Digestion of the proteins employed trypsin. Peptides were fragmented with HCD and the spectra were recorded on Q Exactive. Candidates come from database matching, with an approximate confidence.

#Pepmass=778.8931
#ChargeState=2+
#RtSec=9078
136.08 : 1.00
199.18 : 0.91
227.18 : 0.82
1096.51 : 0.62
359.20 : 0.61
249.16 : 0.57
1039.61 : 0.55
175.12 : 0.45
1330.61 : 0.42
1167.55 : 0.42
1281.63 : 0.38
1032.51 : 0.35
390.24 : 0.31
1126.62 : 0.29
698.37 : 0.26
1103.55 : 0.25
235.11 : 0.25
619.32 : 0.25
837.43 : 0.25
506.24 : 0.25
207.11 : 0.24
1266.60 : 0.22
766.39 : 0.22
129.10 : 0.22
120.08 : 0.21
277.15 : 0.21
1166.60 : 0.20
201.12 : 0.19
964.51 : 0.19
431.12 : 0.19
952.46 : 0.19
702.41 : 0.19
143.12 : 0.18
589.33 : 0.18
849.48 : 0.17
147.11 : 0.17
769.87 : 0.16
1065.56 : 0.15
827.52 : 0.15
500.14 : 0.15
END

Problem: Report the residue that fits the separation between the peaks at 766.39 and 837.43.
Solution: The gap amounts to 71.04; the matching residue is alanine (A) at residue mass 71.04.

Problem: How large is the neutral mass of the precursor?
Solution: Mass (neutral) 1555.772 Da, computed as (m/z − 1.00728) × 2.

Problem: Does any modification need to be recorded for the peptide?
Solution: Yes - oxidation on M11.

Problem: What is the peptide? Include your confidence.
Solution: LIYAGSDAFLM[Oxidation]PSR
Conf.: near certain, 99%
Other contenders: none

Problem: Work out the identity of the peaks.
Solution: y1 at 175.12 | y3 at 359.20 | y4 at 506.24 | y5 at 619.32 | y6 at 766.39 | y7 at 837.43 | y8 at 952.46 | y10 at 1096.51 | y11 at 1167.55 | y12 at 1330.61 | b2 at 227.18 | b3 at 390.24 | y10-CH4SO at 1032.51 | y11-CH4SO at 1103.55 | y12-CH4SO at 1266.60 | a2 at 199.18 | internal YA-CO at 207.11 | internal YA at 235.11 | immonium F at 120.08 | immonium Y at 136.08
Likely also present: IYDTTDFINQSIK (2+, m/z 779.40): y1 at 147.11 | b2 at 277.15 | y5 at 589.33 | y6 at 702.41 | y7 at 849.48 | y8 at 964.51 | y9 at 1065.56 | y10 at 1166.60 | y11 at 1281.63